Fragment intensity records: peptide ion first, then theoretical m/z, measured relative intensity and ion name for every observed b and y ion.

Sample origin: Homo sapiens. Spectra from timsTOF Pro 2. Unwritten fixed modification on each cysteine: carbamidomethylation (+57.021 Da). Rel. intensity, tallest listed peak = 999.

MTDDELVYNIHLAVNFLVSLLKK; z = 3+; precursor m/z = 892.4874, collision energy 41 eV
463.149 = 488 b4
592.192 = 494 b5
705.276 = 856 b6
936.559 = 999 y16^2+
986.093 = 600 y17^2+
1042.635 = 738 y18^2+
1107.156 = 529 y19^2+
1160.740 = 494 y10
1222.183 = 470 y21^2+

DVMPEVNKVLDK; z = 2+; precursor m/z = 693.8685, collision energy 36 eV
815.499 = 551 y7
944.541 = 779 y8
1012.513 = 999 b9
1041.594 = 467 y9
1172.634 = 804 y10

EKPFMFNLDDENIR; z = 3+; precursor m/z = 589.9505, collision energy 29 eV
258.145 = 749 b2
402.246 = 154 y3
494.738 = 679 y8^2+
502.266 = 516 b4
531.289 = 637 y4
568.273 = 558 y9^2+
633.307 = 999 b5
646.315 = 483 y5
755.853 = 533 y12^2+
761.342 = 861 y6
780.375 = 450 b6
797.366 = 308 b13^2+
874.427 = 537 y7
894.418 = 504 b7
988.469 = 341 y8
1007.502 = 246 b8

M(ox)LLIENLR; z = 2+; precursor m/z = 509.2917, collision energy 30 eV
261.127 = 815 b2
402.246 = 933 y3
531.289 = 999 y4
644.373 = 848 y5
757.457 = 664 y6
870.541 = 493 y7

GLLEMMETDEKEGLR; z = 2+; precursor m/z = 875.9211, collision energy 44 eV
284.197 = 303 b3
413.239 = 999 b4
474.267 = 639 y4
544.280 = 488 b5
675.320 = 260 b6
731.405 = 502 y6
804.363 = 175 b7
846.432 = 346 y7
947.479 = 777 y8
1020.438 = 620 b9
1076.522 = 350 y9
1207.562 = 275 y10
1338.603 = 616 y11

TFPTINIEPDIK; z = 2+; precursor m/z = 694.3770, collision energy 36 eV
260.197 = 502 y2
346.176 = 698 b3
375.224 = 380 y3
472.277 = 978 y4
601.319 = 481 y5
714.403 = 999 y6
787.435 = 497 b7
828.446 = 861 y7
941.530 = 523 y8
1042.578 = 576 y9
1139.631 = 354 y10

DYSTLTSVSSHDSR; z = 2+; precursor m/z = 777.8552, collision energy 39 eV
262.151 = 323 y2
279.098 = 180 b2
366.130 = 493 b3
377.178 = 308 y3
467.177 = 835 b4
514.237 = 442 y4
580.261 = 244 b5
601.269 = 384 y5
681.309 = 265 b6
688.301 = 478 y6
768.341 = 204 b7
787.369 = 381 y7
867.409 = 216 b8
874.401 = 591 y8
975.449 = 999 y9
1088.533 = 591 y10
1178.532 = 262 b11
1189.581 = 238 y11
1276.613 = 594 y12
1293.559 = 143 b12

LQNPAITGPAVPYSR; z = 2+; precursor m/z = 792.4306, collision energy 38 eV
242.150 = 520 b2
356.193 = 413 b3
425.214 = 556 y3
453.246 = 347 b4
522.267 = 999 y4
524.283 = 520 b5
621.336 = 642 y5
637.367 = 510 b6
795.436 = 581 b8
846.447 = 377 y8
947.495 = 999 y9
963.526 = 275 b10
1060.579 = 387 y10
1062.594 = 479 b11
1228.668 = 428 y12
1342.711 = 591 y13

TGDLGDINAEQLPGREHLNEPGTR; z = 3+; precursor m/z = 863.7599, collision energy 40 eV
274.103 = 390 b3
444.209 = 439 b5
559.236 = 357 b6
672.320 = 609 b7
673.326 = 500 y6
681.847 = 686 y12^2+
738.389 = 55 y13^2+
786.363 = 999 b8
802.419 = 560 y14^2+
857.400 = 247 b9
902.458 = 637 y16^2+
959.480 = 516 y17^2+
1015.998 = 241 b19^2+
1016.022 = 758 y18^2+
1073.535 = 768 y19^2+
1080.519 = 291 b20^2+
1102.046 = 736 y20^2+
1114.501 = 241 b11
1158.588 = 423 y21^2+
1216.102 = 55 y22^2+
1227.585 = 434 b12

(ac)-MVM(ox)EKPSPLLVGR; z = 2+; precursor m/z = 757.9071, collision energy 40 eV
420.162 = 999 b3
654.430 = 432 y6
741.462 = 677 y7
838.515 = 804 y8
966.609 = 584 y9
1095.652 = 364 y10
1283.674 = 593 b11

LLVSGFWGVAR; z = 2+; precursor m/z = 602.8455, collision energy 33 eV
227.175 = 333 b2
326.244 = 244 b3
402.246 = 344 y4
413.276 = 250 b4
588.325 = 999 y5
617.366 = 152 b6
735.394 = 336 y6
792.415 = 204 y7
879.447 = 660 y8
978.516 = 568 y9
1091.600 = 69 y10

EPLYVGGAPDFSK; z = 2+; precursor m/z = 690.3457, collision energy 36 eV
593.293 = 905 y5
664.330 = 789 y6
721.352 = 555 y7
778.373 = 999 y8
877.441 = 707 y9
1040.505 = 812 y10

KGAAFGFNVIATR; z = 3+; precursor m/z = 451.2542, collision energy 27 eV
276.167 = 326 y2
347.204 = 213 y3
460.288 = 470 y4
532.288 = 999 b6
559.356 = 381 y5
673.399 = 436 y6
679.356 = 405 b7
793.399 = 302 b8
892.468 = 268 b9

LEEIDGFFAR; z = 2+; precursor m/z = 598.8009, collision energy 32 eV
243.134 = 247 b2
372.177 = 233 b3
393.224 = 293 y3
540.293 = 242 y4
597.314 = 652 y5
712.341 = 581 y6
825.425 = 193 y7
954.468 = 999 y8
1083.510 = 513 y9